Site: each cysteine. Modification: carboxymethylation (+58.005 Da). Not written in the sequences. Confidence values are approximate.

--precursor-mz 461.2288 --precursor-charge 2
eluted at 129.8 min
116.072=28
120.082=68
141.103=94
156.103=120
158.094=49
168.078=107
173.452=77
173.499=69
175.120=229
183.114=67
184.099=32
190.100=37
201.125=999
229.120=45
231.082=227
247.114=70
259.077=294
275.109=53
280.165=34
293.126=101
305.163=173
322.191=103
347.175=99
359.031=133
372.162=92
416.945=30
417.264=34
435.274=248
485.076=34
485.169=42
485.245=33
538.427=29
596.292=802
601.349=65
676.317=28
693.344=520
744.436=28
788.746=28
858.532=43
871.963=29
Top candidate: DIPCIFR, high, 99%
PTMs: only the fixed ones
Theoretical neutral mass: 920.4426 Da
Error: +0.5 ppm
Intensity explained: 77%
Bond coverage: 5 of 6
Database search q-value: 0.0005
Assigned peaks:
116.072=28 unknown
120.082=68 imm(F)
141.103=94 unknown
156.103=120 unknown
158.094=49 y1-NH3
168.078=107 unknown
173.452=77 unknown
173.499=69 unknown
175.120=229 y1
183.114=67 unknown
184.099=32 unknown
190.100=37 unknown
201.125=999 a2
229.120=45 b2
231.082=227 PC-CO internal
247.114=70 CI-CO internal
259.077=294 PC internal
275.109=53 CI internal
280.165=34 unknown
293.126=101 unknown
305.163=173 y2-NH3
322.191=103 y2
347.175=99 y5++
359.031=133 unknown
372.162=92 IPC internal
416.945=30 unknown
417.264=34 y3-H2O
435.274=248 y3
485.076=34 unknown
485.169=42 unknown
485.245=33 IPCI internal
538.427=29 unknown
596.292=802 y4
601.349=65 unknown
676.317=28 y5-NH3
693.344=520 y5
744.436=28 unknown
788.746=28 unknown
858.532=43 unknown
871.963=29 unknown

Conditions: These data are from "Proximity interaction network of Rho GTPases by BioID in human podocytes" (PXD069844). The biological material was derived from Homo sapiens. The protein sample was treated with trypsin for digestion. The instrument in this experiment was Orbitrap Fusion.